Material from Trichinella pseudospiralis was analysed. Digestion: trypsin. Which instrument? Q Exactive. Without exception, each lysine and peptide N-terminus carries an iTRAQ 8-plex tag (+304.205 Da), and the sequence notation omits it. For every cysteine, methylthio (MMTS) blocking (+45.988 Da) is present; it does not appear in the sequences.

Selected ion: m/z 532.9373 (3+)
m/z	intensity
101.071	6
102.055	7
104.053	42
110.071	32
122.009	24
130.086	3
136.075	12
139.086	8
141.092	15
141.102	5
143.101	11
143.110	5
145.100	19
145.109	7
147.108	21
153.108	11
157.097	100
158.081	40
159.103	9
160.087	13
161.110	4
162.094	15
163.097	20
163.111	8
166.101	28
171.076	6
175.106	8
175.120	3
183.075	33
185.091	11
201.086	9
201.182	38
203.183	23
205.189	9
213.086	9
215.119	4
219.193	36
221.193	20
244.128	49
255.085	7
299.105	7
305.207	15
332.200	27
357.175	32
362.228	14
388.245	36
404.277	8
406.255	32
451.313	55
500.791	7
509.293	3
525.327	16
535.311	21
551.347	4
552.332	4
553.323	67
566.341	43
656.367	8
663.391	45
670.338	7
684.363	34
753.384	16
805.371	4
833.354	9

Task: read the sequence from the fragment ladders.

The 3+ precursor ion, m/z 532.9373, has neutral mass 1595.790 Da.

y series, C-terminal end first, starting from the mass of water plus a proton (19.018):
y1 451.313: +432.295 = K(+304.21)
y2 566.341: +115.028 = D
y3 663.391: +97.050 = P
MH+ minus the last y ion: 933.41 = a gap, left open

Here is the b series, read from the N-terminus and starting from a proton (1.007):
b1 406.255: +405.248 = T with the terminal +304.21
b2 553.323: +147.068 = F
b3 684.363: +131.040 = M
b4 833.354: +148.991 = C(+45.99)

Given the precursor mass, the b ion at 833.354 and the y ion at 663.391 break bonds that are 101.06 apart: T

The match is the peptide TFMCTPDK. Its calculated mass is 1595.797 Da.

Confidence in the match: firm
Interpreted peaks:
y1	451.313
y2	566.341
y3	663.391
y3²⁺	332.200
b1	406.255
b2	553.323
b3	684.363
b4	833.354
b2-H2O	535.311
a2	525.327
a3	656.367
Imm-M	104.053
whole tag	305.207